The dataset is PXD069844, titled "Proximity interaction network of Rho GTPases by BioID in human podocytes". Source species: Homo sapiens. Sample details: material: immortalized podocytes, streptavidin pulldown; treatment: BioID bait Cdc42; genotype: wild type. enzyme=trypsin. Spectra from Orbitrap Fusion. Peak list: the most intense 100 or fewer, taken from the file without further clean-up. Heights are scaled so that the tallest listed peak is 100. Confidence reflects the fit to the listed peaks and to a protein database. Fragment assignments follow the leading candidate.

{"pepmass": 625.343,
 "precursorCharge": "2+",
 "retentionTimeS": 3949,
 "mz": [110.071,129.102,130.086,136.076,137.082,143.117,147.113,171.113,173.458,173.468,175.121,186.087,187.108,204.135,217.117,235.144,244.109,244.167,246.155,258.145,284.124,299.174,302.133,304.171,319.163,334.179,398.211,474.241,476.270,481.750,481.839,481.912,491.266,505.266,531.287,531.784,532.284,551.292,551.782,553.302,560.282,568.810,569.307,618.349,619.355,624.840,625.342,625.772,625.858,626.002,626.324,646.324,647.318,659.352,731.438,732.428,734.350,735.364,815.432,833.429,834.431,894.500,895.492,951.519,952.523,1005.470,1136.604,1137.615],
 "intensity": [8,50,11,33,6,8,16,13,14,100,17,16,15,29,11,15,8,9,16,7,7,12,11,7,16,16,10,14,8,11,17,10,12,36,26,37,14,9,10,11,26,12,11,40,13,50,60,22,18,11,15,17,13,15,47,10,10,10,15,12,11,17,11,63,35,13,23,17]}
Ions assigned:
- 147.113: y1
- 204.135: y2
- 319.163: y3
- 505.266: y4
- 618.349: y5
- 731.438: y6
- 894.500: y7
- 951.519: y8
- 476.270: y8^2
- 1136.604: y10
- 568.810: y10^2
- 171.113: b2
- 299.174: b3
- 129.102: y1-H2O
- 130.086: y1-NH3
- 187.108: y2-NH3
- 302.133: y3-NH3
- 531.287: y9-H2O^2
- 531.784: y9-NH3^2
- 560.282: y10-NH3^2
- 143.117: a2
- 186.087: internal GQ
- 334.179: internal GYL
- 136.076: imm Y
- 532.284: y9-NH3^2 iso1
- 569.307: y10^2 iso1
- 619.355: y5 iso1
- 952.523: y8 iso1
- 1137.615: y10 iso1
First choice: IGQGYLIK[Carboxymethyl]DGK
ID confidence: moderate, 75%
Next best: anything else, very weak, 25%